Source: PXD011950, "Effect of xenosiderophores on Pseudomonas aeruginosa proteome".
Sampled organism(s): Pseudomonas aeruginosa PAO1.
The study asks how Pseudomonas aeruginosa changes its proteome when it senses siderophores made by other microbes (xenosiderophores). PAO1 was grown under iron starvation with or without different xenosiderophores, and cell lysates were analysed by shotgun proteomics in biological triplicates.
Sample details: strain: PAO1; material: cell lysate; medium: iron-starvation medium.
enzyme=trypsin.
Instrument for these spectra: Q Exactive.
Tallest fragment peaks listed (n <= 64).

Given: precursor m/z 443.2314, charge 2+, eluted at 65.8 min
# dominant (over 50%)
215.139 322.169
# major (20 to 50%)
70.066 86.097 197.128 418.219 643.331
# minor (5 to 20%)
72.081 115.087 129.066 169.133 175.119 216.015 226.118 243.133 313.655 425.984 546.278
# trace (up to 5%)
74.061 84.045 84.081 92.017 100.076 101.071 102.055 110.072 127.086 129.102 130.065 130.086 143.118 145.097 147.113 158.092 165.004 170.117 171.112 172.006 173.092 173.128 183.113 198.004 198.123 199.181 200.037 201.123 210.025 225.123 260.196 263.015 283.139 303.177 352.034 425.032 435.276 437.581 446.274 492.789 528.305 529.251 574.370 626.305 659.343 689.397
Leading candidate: EIPQGWR - strong, 95%
Modifications: none | Elemental formula: C40H60N12O11 | Calculated mass: 884.4505 Da | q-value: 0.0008 | Taxon: Pseudomonas aeruginosa | Precursor neutral mass: 884.448 Da
Labelled peaks: 322.17 y5++, 215.14 a2+, 70.07 imm P, 643.33 y5+, 86.10 imm L/I, 418.22 y3+, 313.66 y5-NH3++, 546.28 y4+, 226.12 PQ internal, 175.12 y1+, 243.13 b2+, 102.06 a1+, 225.12 b2-H2O+, 529.25 y4-NH3+, 198.12 PQ-CO internal, 84.05 imm E-H2O, 626.31 y5-NH3+, 283.14 PQG internal, 158.09 y1-NH3+, 101.07 imm Q